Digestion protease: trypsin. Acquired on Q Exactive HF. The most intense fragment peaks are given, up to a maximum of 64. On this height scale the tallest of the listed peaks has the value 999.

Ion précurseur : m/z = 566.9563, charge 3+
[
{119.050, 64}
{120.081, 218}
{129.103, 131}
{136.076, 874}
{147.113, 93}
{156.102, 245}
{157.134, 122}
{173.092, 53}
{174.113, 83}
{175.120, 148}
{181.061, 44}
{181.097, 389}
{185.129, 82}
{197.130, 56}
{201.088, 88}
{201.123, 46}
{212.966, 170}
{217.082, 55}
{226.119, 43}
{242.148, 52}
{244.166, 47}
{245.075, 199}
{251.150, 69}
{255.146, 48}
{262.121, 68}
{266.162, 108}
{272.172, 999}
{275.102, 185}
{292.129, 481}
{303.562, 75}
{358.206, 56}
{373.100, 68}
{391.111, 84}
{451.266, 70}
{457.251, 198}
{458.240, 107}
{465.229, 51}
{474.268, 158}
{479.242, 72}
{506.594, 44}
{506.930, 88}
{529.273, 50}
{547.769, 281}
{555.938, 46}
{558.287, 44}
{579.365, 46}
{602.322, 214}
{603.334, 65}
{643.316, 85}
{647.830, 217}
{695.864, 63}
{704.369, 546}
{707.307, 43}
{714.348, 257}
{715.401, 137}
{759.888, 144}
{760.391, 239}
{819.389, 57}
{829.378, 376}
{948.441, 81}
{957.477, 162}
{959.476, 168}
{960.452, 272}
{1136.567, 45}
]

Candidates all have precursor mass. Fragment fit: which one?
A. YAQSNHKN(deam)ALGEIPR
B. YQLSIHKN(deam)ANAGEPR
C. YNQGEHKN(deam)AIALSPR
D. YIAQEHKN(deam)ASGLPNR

(B)
Matches among the b and y ions: 3 for A, 13 for B, 3 for C and 1 for D.

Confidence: near certain
Peaks accounted for: 175.120 is y1 +R; 272.172 is y2 +P; 458.240 is y4 +GE; 529.273 is y5 +A; 643.316 is y6 +N; 714.348 is y7 +A; 829.378 is y8 +N(deam); 957.477 is y9 +K; 479.242 is y9²⁺; 547.769 is y10²⁺ +H; 647.830 is y12²⁺ +SI; 704.369 is y13²⁺ +L; 292.129 is b2 +YQ; 255.146 is y2-NH3; 695.864 is y13-NH3²⁺; 759.888 is y14-NH3²⁺; 275.102 is b2-NH3; 201.123 is LS internal; 242.148 is QL internal; 251.150 is IH internal; 266.162 is HK internal; 451.266 is LSIH internal; 136.076 is imm(Y); 760.391 is y14-NH3²⁺ isotope